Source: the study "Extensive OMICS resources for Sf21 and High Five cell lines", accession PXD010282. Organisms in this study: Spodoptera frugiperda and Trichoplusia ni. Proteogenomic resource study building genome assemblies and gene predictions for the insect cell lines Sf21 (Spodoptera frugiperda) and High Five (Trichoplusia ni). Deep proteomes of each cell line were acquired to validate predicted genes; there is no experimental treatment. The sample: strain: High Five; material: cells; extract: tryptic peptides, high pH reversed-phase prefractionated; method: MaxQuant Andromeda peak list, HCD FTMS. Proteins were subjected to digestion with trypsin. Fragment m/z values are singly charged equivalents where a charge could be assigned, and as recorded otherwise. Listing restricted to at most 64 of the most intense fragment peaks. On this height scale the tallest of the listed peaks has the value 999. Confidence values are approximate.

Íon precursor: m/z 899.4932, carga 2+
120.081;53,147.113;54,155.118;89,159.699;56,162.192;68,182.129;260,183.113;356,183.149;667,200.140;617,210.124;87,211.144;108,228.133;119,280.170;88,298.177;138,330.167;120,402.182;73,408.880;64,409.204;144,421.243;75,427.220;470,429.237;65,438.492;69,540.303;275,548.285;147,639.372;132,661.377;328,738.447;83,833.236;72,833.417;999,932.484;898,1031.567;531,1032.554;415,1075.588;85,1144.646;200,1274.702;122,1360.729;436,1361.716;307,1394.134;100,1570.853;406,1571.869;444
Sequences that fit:
1. QVPISEIVVGDIC[Carbamidomethyl]QIK (firm, 99%)
Calculated mass: 1796.9706 Da
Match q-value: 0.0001
Protein match: Calcium-transporting ATPase (LOC113498289, A0A7E5W0D9)
Stretches of unproven order: Q1-V2, P3-I4, S5-E6, G10-D11, C13-I15
What each peak is:
ion	m/z
y1	147.113
int. PI-28	183.149
a2	200.140
b2-18	210.124
int. PI	211.144
b2	228.133
int. PIS	298.177
int. ISE	330.167
int. IC[Carbamidomethyl]Q	402.182
b4-17	421.243
int. PISE	427.220
int. SEIV	429.237
int. PISEI	540.303
y4	548.285
int. PISEIV	639.372
y5	661.377
y7	833.417
y8	932.484
y9	1031.567
y10	1144.646
y12	1360.729
y14	1570.853
y14 iso1	1571.869